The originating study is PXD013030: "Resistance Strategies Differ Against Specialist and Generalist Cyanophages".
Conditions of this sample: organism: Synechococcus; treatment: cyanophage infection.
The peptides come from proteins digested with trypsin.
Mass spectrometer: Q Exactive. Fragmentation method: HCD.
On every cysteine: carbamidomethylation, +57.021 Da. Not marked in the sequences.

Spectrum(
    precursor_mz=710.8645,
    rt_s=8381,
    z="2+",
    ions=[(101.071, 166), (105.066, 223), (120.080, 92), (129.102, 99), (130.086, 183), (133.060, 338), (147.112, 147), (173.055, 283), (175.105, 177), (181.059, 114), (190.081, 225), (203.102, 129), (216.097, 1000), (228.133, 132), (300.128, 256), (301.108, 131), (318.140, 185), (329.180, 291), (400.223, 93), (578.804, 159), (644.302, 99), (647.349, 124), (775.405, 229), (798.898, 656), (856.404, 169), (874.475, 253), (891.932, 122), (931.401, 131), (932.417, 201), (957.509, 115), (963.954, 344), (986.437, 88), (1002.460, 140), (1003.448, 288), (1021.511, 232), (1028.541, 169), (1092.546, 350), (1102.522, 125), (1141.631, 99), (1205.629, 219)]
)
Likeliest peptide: SQLAM(+15.99)VQTNWVK
Match confidence: 0.99
Lower-ranked matches: none
Molecular formula: C62H101N17O19S; Error: -2.5 ppm; Share of listed intensity explained: 43%; Bond coverage: 7 of 11; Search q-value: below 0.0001; Stretches of unproven order: S1-Q2, T8-V11
Fragment matches: 101.071 is immonium Q; 129.102 is y1-H2O; 130.086 is y1-NH3; 147.112 is y1; 216.097 is b2; 329.180 is b3; 647.349 is y5; 775.405 is y6; 874.475 is y7; 957.509 is y8-CH4SO; 1021.511 is y8; 1028.541 is y9-CH4SO; 1092.546 is y9; 1141.631 is y10-CH4SO; 1205.629 is y10